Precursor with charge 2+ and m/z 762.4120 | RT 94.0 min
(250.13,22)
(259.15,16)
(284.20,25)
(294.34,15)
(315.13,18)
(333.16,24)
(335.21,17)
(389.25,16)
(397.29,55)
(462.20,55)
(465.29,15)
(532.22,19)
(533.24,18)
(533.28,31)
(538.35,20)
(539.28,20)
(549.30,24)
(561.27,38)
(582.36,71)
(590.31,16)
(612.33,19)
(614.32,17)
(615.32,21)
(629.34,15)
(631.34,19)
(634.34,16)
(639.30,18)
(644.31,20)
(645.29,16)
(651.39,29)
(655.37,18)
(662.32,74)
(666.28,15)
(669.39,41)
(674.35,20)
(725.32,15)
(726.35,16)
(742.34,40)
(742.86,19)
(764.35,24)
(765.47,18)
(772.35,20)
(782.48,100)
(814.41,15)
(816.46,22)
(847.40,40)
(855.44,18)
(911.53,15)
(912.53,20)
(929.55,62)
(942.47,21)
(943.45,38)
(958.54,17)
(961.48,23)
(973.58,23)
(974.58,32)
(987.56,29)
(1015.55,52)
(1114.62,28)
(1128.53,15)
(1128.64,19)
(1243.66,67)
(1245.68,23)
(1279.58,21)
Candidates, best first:
1. IAVIGQSLFGQEVY (99%)
Calculated mass: 1522.8031 Da
Explained intensity: 39%
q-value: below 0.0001
Source protein: Cytosolic 10-formyltetrahydrofolate dehydrogenase (ALDH1L1, O75891)
Neutral mass: 1522.809 Da
Identified fragments:
(250.13,22) [?]
(259.15,16) [?]
(284.20,25) [b3]
(294.34,15) [?]
(315.13,18) [?]
(333.16,24) [FGQ internal]
(335.21,17) [?]
(389.25,16) [?]
(397.29,55) [b4]
(462.20,55) [FGQE internal]
(465.29,15) [?]
(532.22,19) [?]
(533.24,18) [?]
(533.28,31) [?]
(538.35,20) [?]
(539.28,20) [?]
(549.30,24) [?]
(561.27,38) [?]
(582.36,71) [b6]
(590.31,16) [?]
(612.33,19) [?]
(614.32,17) [?]
(615.32,21) [?]
(629.34,15) [?]
(631.34,19) [?]
(634.34,16) [?]
(639.30,18) [?]
(644.31,20) [?]
(645.29,16) [?]
(651.39,29) [b7-H2O]
(655.37,18) [?]
(662.32,74) [?]
(666.28,15) [?]
(669.39,41) [b7]
(674.35,20) [?]
(725.32,15) [y6-NH3]
(726.35,16) [?]
(742.34,40) [y6]
(742.86,19) [?]
(764.35,24) [?]
(765.47,18) [?]
(772.35,20) [?]
(782.48,100) [b8]
(814.41,15) [?]
(816.46,22) [?]
(847.40,40) [?]
(855.44,18) [y7]
(911.53,15) [b9-H2O]
(912.53,20) [b9-NH3]
(929.55,62) [b9]
(942.47,21) [y8]
(943.45,38) [?]
(958.54,17) [?]
(961.48,23) [?]
(973.58,23) [?]
(974.58,32) [?]
(987.56,29) [?]
(1015.55,52) [?]
(1114.62,28) [b11]
(1128.53,15) [?]
(1128.64,19) [?]
(1243.66,67) [b12]
(1245.68,23) [?]
(1279.58,21) [?]

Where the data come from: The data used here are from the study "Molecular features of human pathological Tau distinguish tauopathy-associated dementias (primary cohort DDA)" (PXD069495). Source organism: Homo sapiens. The sample: material: cerebral cortex; clinical group: chronic traumatic encephalopathy; extract: sarkosyl-insoluble fraction. Proteins were subjected to digestion with trypsin. Mass spectrometer: timsTOF Pro.